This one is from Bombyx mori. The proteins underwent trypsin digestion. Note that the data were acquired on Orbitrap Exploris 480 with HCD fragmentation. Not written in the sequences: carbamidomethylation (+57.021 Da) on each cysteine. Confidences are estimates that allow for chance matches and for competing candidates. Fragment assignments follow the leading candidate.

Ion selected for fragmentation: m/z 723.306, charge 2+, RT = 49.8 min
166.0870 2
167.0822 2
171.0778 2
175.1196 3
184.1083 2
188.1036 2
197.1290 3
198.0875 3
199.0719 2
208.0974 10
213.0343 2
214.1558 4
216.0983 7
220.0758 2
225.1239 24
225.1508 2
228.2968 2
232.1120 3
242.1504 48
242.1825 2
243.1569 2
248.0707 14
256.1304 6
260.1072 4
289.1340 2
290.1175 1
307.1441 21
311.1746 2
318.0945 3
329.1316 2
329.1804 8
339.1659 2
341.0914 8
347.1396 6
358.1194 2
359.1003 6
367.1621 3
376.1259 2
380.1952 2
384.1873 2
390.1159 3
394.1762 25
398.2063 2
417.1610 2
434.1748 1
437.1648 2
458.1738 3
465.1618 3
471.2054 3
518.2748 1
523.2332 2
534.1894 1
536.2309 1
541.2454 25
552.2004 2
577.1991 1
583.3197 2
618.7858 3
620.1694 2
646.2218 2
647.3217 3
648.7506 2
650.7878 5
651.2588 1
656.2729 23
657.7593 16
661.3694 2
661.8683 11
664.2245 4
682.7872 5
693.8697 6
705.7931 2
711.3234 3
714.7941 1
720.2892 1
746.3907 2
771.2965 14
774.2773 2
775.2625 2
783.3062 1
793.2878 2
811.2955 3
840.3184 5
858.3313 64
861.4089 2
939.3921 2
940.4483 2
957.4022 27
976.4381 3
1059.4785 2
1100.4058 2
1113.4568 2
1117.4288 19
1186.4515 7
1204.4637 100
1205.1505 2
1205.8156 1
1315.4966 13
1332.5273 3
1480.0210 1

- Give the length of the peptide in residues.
  The peptide has 12 residues.

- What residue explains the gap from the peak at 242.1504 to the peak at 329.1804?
  The separation is 87.0300, consistent with serine (S) at residue mass 87.0320.

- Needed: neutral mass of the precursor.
  1444.597 Da, which is the difference m/z − 1.00728 multiplied by 2.

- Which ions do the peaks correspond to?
  - 1204.4637: y10+
- 858.3313: y7+
- 242.1504: b2+
- 957.4022: y8+
- 541.2454: y4+
- 394.1762: y3+
- 225.1239: b2-NH3+
- 656.2729: y5+
- 307.1441: y2+
- 1117.4288: y9+
- 657.7593: y11-H2O++
- 771.2965: y6+
- 248.0707: internal-SC
- 1315.4966: y11-NH3+
- 329.1804: b3+
- 1186.4515: y10-H2O+
- 216.0983: internal-QS
- 347.1396: internal-SCV
- 840.3184: y7-H2O+
- 214.1558: a2+
- 260.1072: internal-CV
- 232.1120: internal-CV-CO
- 471.2054: b4-H2O+
- 198.0875: internal-QS-H2O
- 1332.5273: y11+
- 318.0945: internal-SDD
- 465.1618: internal-SDDF
- 523.2332: y4-H2O+
- 311.1746: b3-H2O+
- 220.0758: internal-SC-CO
- 188.1036: internal-QS-CO
- 1100.4058: y9-NH3+
- 289.1340: y2-H2O+
- 417.1610: internal-VSDD
- 939.3921: y8-H2O+
- 434.1748: internal-SCVS
- 714.7941: prec-NH3++
- 290.1175: y2-NH3+

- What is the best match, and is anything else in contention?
  IQSCVSDDFSCK
Assignment confidence: 0.99